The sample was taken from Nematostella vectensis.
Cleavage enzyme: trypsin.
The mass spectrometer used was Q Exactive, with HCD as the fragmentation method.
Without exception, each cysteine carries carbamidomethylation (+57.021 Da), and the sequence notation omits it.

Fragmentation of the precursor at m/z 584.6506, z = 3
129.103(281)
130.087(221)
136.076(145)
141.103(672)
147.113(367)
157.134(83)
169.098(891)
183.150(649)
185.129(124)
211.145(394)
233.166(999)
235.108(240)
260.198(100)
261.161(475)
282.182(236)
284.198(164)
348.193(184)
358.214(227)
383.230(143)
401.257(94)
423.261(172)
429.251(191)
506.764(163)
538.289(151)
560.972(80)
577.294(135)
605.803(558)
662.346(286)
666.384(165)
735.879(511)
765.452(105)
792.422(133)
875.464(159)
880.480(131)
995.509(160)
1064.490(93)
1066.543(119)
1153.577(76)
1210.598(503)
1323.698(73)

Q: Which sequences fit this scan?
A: APIFIGSADDVKDYLK, probability 99%

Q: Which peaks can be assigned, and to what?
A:
147.113 y1
260.198 y2
423.261 y3
538.289 y4
666.384 y5
765.452 y6
383.230 y6^2
880.480 y7
995.509 y8
1066.543 y9
1153.577 y10
577.294 y10^2
1210.598 y11
605.803 y11^2
662.346 y12^2
735.879 y13^2
792.422 y14^2
560.972 y15^3
169.098 b2
282.182 b3
429.251 b4
129.103 y1-H2O
130.087 y1-NH3
141.103 a2
401.257 a4
183.150 int PI-CO
211.145 int PI
233.166 int IF-CO
261.161 int IF
358.214 int PIF
136.076 immonium Y